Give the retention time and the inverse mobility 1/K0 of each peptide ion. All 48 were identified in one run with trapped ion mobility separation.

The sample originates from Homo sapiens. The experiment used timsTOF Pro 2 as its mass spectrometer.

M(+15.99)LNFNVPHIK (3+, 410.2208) RT 60.2 min; 1/K0 = 0.757
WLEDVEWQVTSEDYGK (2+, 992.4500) RT 82.3 min; 1/K0 = 1.156
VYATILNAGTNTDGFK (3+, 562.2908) RT 68.1 min; 1/K0 = 0.865
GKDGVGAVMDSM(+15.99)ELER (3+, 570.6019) RT 50.8 min; 1/K0 = 0.858
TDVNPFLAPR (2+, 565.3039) RT 60.8 min; 1/K0 = 0.915
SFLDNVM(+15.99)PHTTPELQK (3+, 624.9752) RT 62.1 min; 1/K0 = 0.898
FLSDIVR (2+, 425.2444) RT 58.8 min; 1/K0 = 0.804
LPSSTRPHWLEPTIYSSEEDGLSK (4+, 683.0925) RT 66.6 min; 1/K0 = 0.982
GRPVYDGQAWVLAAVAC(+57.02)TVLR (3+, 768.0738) RT 99.6 min; 1/K0 = 0.942
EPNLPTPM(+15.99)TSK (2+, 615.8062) RT 43.8 min; 1/K0 = 0.950
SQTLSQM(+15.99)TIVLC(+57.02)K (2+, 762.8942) RT 56.5 min; 1/K0 = 1.067
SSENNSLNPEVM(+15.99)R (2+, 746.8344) RT 36.3 min; 1/K0 = 1.014
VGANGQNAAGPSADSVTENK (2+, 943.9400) RT 35.0 min; 1/K0 = 1.128
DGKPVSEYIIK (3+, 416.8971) RT 49.8 min; 1/K0 = 0.763
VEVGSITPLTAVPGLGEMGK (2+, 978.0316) RT 90.0 min; 1/K0 = 1.173
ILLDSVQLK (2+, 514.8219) RT 67.4 min; 1/K0 = 0.871
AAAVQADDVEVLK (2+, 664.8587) RT 56.4 min; 1/K0 = 1.019
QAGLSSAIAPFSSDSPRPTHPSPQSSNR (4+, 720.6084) RT 56.1 min; 1/K0 = 0.958
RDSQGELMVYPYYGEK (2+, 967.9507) RT 60.9 min; 1/K0 = 1.156
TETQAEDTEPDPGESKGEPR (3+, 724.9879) RT 29.9 min; 1/K0 = 0.887
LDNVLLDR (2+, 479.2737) RT 57.3 min; 1/K0 = 0.859
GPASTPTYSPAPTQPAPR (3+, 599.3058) RT 45.2 min; 1/K0 = 0.917
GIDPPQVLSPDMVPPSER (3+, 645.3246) RT 76.1 min; 1/K0 = 0.904
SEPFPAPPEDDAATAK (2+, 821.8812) RT 56.1 min; 1/K0 = 1.085
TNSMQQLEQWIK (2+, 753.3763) RT 78.6 min; 1/K0 = 1.045
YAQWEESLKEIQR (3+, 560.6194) RT 61.6 min; 1/K0 = 0.873
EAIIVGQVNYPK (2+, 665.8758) RT 60.9 min; 1/K0 = 1.003
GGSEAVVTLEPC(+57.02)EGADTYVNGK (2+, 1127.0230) RT 65.2 min; 1/K0 = 1.239
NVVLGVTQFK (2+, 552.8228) RT 62.3 min; 1/K0 = 0.905
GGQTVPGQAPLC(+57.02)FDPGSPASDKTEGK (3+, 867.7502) RT 60.0 min; 1/K0 = 0.976
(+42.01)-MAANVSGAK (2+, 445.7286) RT 42.0 min; 1/K0 = 0.812
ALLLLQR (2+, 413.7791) RT 62.5 min; 1/K0 = 0.808
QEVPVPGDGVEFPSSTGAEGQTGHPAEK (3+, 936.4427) RT 61.2 min; 1/K0 = 1.129
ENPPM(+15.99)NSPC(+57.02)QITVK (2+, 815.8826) RT 42.4 min; 1/K0 = 1.054
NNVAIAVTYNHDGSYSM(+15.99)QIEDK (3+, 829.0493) RT 56.8 min; 1/K0 = 1.018
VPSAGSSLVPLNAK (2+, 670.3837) RT 58.8 min; 1/K0 = 0.994
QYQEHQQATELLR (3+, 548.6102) RT 40.1 min; 1/K0 = 0.840
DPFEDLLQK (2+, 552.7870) RT 75.5 min; 1/K0 = 0.878
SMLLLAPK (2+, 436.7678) RT 61.8 min; 1/K0 = 0.819
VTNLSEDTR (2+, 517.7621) RT 33.0 min; 1/K0 = 0.868
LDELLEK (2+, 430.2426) RT 55.3 min; 1/K0 = 0.818
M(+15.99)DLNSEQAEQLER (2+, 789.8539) RT 44.7 min; 1/K0 = 1.038
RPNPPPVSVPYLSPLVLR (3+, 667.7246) RT 84.2 min; 1/K0 = 0.862
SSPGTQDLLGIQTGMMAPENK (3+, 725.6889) RT 76.8 min; 1/K0 = 0.974
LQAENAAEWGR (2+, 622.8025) RT 45.8 min; 1/K0 = 0.945
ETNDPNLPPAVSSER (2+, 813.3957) RT 48.2 min; 1/K0 = 1.045
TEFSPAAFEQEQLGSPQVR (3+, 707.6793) RT 74.7 min; 1/K0 = 0.909
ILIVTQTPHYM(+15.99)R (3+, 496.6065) RT 52.6 min; 1/K0 = 0.847